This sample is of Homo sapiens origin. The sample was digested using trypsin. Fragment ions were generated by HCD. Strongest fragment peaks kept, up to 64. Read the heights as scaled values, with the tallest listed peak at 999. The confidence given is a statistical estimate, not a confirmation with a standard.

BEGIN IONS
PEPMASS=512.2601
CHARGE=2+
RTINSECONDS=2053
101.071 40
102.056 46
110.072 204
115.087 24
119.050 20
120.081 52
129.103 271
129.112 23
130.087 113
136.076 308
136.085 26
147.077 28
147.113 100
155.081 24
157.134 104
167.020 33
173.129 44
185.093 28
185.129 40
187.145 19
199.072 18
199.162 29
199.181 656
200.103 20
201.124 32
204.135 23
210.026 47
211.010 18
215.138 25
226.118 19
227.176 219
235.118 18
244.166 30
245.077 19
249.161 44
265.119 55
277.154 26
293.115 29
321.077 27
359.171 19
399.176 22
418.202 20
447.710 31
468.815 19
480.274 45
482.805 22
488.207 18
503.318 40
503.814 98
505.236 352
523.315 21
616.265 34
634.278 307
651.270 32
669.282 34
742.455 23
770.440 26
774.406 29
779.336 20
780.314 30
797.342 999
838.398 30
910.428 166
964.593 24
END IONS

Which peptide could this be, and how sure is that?
LLYESRDQ
Estimated probability: 99%

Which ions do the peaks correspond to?
y1+: 147.077
y3+: 418.202
y4+: 505.236
y5+: 634.278
y6+: 797.342
y6++: 399.176
y7+: 910.428
b2+: 227.176
y2-NH3+: 245.077
y4-NH3+: 488.207
y5-H2O+: 616.265
y6-H2O+: 779.336
y6-NH3+: 780.314
a2+: 199.181
int LY-CO: 249.161
int YE-CO: 265.119
int LY: 277.154
int YE: 293.115
immonium Q: 101.071
immonium E: 102.056
immonium Y: 136.076

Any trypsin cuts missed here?
Count: 1. Location: after R6.

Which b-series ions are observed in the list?
b2.

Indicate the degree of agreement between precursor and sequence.
Calculation gives m/z 512.2589, hence an error of +2.3 ppm.

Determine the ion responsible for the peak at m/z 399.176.
m/z 399.176 is assigned as y6++, that is, the last 6 residues (YESRDQ), charge 2+.